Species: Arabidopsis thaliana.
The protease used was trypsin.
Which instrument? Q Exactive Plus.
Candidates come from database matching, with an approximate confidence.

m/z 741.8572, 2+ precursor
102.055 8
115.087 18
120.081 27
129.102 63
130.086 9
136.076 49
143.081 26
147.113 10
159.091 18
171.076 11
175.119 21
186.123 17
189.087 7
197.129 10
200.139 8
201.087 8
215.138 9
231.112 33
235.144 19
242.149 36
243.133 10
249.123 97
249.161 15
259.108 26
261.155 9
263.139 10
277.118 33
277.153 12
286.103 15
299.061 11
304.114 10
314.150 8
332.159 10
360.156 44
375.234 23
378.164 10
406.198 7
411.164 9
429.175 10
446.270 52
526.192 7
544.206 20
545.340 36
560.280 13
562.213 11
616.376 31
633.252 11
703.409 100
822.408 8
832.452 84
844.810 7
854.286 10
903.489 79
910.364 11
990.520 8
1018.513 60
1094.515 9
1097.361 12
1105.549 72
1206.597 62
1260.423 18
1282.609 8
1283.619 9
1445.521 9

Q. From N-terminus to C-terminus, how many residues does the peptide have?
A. 14 residues.

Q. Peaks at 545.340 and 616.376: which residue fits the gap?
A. That is a gap of 71.036, so it matches alanine (A) (residue mass 71.037).

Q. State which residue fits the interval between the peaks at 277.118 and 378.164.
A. The distance between the peaks is 101.046, which fits the residue mass of threonine (T), 101.048.

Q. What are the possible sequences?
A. EFTSDAESAVASLR
Certainty: confident

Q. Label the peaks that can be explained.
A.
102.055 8 a1
115.087 18 ?
120.081 27 Imm-F
129.102 63 ?
130.086 9 ?
136.076 49 ?
143.081 26 ?
147.113 10 ?
159.091 18 ?
171.076 11 int TS-H2O
175.119 21 y1
186.123 17 ?
189.087 7 int TS
197.129 10 ?
200.139 8 ?
201.087 8 int AE
215.138 9 ?
231.112 33 ?
235.144 19 ?
242.149 36 int AVA
243.133 10 ?
249.123 97 a2
249.161 15 ?
259.108 26 b2-H2O
261.155 9 ?
263.139 10 ?
277.118 33 b2
277.153 12 ?
286.103 15 int TSD-H2O
299.061 11 ?
304.114 10 int TSD
314.150 8 ?
332.159 10 ?
360.156 44 b3-H2O
375.234 23 y3
378.164 10 b3
406.198 7 ?
411.164 9 ?
429.175 10 ?
446.270 52 y4
526.192 7 ?
544.206 20 ?
545.340 36 y5
560.280 13 ?
562.213 11 b5-H2O
616.376 31 y6
633.252 11 b6-H2O
703.409 100 y7
822.408 8 ?
832.452 84 y8
844.810 7 ?
854.286 10 ?
903.489 79 y9
910.364 11 ?
990.520 8 ?
1018.513 60 y10
1094.515 9 ?
1097.361 12 ?
1105.549 72 y11
1206.597 62 y12
1260.423 18 ?
1282.609 8 ?
1283.619 9 ?
1445.521 9 ?

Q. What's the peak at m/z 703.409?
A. Ion y7 is the peak at m/z 703.409: the last 7 residues (SAVASLR), charge 1+.

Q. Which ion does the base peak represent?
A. The peak at m/z 703.409 is assigned to y7, which represents the last 7 residues (SAVASLR), charge 1+.

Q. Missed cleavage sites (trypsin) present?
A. No missed cleavages.